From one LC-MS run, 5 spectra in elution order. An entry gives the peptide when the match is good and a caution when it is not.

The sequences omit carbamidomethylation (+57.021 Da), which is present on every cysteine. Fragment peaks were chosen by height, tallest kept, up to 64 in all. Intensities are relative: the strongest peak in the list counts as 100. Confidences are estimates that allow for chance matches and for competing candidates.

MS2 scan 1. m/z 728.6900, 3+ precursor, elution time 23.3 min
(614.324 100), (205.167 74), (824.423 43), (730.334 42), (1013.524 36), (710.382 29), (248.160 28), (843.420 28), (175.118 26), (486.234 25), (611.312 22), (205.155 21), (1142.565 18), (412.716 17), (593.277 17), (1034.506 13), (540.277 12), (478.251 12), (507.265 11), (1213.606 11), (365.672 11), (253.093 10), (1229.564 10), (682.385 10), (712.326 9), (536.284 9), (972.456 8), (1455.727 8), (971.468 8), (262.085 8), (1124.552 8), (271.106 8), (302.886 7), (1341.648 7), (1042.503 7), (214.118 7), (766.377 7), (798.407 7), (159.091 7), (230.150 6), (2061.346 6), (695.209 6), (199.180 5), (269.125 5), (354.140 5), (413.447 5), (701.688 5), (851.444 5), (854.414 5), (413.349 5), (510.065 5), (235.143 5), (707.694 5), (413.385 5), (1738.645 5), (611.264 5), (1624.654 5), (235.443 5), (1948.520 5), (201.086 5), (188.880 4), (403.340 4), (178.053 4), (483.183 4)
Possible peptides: not identified

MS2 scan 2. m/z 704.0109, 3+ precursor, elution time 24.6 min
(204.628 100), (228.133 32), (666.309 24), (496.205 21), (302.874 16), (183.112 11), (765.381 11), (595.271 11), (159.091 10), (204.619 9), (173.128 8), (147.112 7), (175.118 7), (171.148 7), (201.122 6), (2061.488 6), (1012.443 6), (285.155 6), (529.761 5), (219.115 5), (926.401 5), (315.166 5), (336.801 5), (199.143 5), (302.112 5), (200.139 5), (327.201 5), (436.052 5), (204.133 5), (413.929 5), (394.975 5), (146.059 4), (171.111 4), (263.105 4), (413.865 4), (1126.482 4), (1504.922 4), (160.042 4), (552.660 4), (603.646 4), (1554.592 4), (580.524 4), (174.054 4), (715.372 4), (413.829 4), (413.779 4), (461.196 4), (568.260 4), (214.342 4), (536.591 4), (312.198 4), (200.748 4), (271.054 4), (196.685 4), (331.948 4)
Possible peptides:
1) GAVVGIDLGTTNSCVAVM[Dioxidation]EGK [90%]
Peak assignments: y1 at 147.11, a3 at 200.14, y2 at 204.13, b3 at 228.13, y3-H2O at 315.17, b4 at 327.20, y4 at 496.21, y5 at 595.27, y6 at 666.31, y7 at 765.38, y9 at 1012.44, y10 at 1126.48

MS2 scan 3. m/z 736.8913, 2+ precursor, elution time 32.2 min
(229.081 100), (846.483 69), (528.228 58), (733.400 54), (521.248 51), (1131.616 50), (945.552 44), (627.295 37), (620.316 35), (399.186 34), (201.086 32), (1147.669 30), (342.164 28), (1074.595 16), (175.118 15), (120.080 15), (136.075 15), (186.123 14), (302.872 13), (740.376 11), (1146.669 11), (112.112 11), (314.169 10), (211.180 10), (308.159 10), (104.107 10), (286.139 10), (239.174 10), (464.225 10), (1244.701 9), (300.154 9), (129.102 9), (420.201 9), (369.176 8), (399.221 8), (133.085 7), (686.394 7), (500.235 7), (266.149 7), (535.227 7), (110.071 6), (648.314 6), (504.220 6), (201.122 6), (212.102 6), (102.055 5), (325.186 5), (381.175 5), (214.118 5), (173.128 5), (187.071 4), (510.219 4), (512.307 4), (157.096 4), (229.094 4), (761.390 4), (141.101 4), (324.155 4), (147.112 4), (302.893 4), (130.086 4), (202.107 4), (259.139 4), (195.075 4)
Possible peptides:
1) [Delta:H(2)C(2)]-SDIGEVILVGGMTR [85%]
2) none of these [15%]
Peak assignments: imm. E at 102.06, internal-VG-CO at 129.10, internal-VG at 157.10, y1 at 175.12, internal-GE at 187.07, a2 at 201.09, internal-VGG at 214.12, b2 at 229.08, y2-NH3 at 259.14, internal-DIG at 286.14, internal-IGE at 300.15, a3 at 314.17, b3-H2O at 324.16, b3 at 342.16, b4-H2O at 381.18, b4 at 399.19, internal-IGEV at 399.22, y4 at 464.23, a5 at 500.24, y5-NH3 at 504.22, b5-H2O at 510.22, y5 at 521.25, b5 at 528.23, y6 at 620.32, b6 at 627.30, y7 at 733.40, b7 at 740.38, y8 at 846.48, y9 at 945.55, y10 at 1074.60, y11 at 1131.62, y12 at 1244.70

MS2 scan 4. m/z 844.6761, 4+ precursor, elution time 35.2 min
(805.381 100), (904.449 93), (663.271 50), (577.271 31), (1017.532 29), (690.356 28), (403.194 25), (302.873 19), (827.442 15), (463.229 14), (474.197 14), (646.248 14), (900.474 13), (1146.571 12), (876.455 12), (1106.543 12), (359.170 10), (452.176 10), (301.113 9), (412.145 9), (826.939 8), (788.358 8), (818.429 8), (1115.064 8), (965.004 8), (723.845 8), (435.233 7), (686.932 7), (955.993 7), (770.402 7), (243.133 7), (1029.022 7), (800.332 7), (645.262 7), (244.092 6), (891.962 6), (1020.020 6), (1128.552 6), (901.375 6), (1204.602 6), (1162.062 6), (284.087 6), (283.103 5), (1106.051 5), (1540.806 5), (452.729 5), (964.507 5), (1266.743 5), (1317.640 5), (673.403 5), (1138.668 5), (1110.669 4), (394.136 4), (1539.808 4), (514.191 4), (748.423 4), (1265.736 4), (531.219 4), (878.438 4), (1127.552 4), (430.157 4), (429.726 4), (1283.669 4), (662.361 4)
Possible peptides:
1) [Delta:H(2)C(2)]-LGEHNIDVLEGGEQFIDAEKIIRHPDYNK [35%]
2) none of these [65%]
Peak assignments: internal-LE at 243.13, internal-EGG at 244.09, b7^2 at 403.19, a4 at 435.23, b8^2 at 452.73, b4 at 463.23, b5 at 577.27, a6 at 662.36, b6 at 690.36, b7-NH3 at 788.36, b7 at 805.38, a8 at 876.46, b8 at 904.45, b9 at 1017.53, b10 at 1146.57

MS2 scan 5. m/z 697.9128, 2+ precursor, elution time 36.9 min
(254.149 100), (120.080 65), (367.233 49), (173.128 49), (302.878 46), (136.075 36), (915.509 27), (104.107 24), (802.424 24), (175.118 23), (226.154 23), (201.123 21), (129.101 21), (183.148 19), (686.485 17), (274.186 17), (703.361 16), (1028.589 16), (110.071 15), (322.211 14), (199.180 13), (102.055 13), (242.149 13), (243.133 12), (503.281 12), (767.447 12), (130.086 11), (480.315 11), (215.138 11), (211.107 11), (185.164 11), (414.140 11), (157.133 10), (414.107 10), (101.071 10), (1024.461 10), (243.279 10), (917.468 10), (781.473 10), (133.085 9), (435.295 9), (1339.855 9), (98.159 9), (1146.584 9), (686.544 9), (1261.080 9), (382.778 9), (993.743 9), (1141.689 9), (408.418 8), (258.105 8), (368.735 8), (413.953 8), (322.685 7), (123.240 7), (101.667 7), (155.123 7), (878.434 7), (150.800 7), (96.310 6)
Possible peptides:
1) [Delta:H(2)C(2)]-LNIIIVAEGAIDK [85%]
2) none of these [15%]
Peak assignments: imm. E at 102.06, y1-H2O at 129.10, y1-NH3 at 130.09, a2 at 226.15, internal-GAI at 242.15, b2 at 254.15, internal-AEG at 258.11, b3 at 367.23, b4 at 480.32, y5 at 503.28, y7 at 703.36, y8 at 802.42, y9 at 915.51, y10 at 1028.59, y11 at 1141.69

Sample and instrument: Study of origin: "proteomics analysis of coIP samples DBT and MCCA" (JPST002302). Organism: Mus musculus. Co-immunoprecipitation proteomics from mouse hearts to examine interaction partners of BCKDH complex component DBT and of MCCA in wild type versus mitolnc-deficient mice. Specific antibody pull-downs are compared with IgG control pull-downs, with three biological replicates per group, each analysed as several runs. Heart lysates in RIPA buffer immunoprecipitated with anti-DBT, anti-MCCA or IgG on protein G beads; tryptic peptides analysed label-free by nanoLC C18 on Q Exactive HF, positive ESI, data-dependent acquisition. Conditions of this sample: treatment: anti-DBT antibody pull-down. Digested with trypsin. Dissociation method: HCD.